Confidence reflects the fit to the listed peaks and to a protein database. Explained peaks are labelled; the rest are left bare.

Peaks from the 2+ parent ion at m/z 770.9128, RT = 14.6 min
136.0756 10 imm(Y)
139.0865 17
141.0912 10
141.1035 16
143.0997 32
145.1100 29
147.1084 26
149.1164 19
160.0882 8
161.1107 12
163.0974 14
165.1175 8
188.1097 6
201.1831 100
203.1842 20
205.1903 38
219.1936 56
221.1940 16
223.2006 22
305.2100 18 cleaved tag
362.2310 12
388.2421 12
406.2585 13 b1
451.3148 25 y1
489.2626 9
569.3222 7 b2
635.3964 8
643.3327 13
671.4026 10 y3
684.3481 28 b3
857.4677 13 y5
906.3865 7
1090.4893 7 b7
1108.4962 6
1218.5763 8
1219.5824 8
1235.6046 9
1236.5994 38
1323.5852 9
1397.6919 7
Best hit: (+304.21)-TYDGEGYK(+304.21) [fairly high]
Monoisotopic mass: 1539.8030 Da | Mass error: +5.2 ppm | Backbone bonds with an ion: 5 of 7 | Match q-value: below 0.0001 | Residues the ladder does not order: G4-E5, G6-Y7

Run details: The sample was obtained from Acanthochromis polyacanthus. Experimental condition: material: whole brain; time: juvenile, 5 weeks old; extract: protein, tryptic peptides, SCX fractionated; mixed channels: control and elevated CO2 (short-term, long-term, inter-generational) for sensitive and tolerant parental phenotypes. Proteins were digested with trypsin. Mass spectrometer: Q Exactive HF.